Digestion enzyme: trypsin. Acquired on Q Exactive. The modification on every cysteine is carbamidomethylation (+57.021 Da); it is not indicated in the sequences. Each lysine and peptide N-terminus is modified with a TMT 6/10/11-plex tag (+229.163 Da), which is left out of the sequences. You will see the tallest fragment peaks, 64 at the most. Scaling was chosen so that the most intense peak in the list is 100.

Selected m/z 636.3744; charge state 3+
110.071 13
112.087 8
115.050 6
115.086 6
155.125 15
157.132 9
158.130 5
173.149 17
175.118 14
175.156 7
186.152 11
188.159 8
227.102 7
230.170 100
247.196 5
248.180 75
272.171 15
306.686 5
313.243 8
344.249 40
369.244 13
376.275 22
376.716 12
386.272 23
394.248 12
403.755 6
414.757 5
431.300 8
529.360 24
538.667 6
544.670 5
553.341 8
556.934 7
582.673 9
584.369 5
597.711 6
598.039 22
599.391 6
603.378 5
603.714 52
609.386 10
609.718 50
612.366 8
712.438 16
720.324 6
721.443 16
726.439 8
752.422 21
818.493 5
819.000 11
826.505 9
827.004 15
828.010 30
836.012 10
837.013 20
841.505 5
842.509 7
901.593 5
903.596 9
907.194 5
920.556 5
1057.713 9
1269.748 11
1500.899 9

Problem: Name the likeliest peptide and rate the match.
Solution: RPEAS(ph)PVQKK
Probability: 0.99
Other candidates: none in contention

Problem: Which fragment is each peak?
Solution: 112.09 = immonium R-NH3 | 230.17 = cleaved tag | 306.69 = b3 2+ | 376.28 = y1 | 376.72 = b5-H3PO4 2+ | 386.27 = b1 | 431.30 = y3 2+ | 529.36 = y5 2+ | 584.37 = a3 | 599.39 = y7-H3PO4 2+ | 603.71 = precursor-H3PO4 3+ | 612.37 = b3 | 712.44 = y9-H3PO4 2+ | 752.42 = b5-H3PO4 | 1057.71 = y5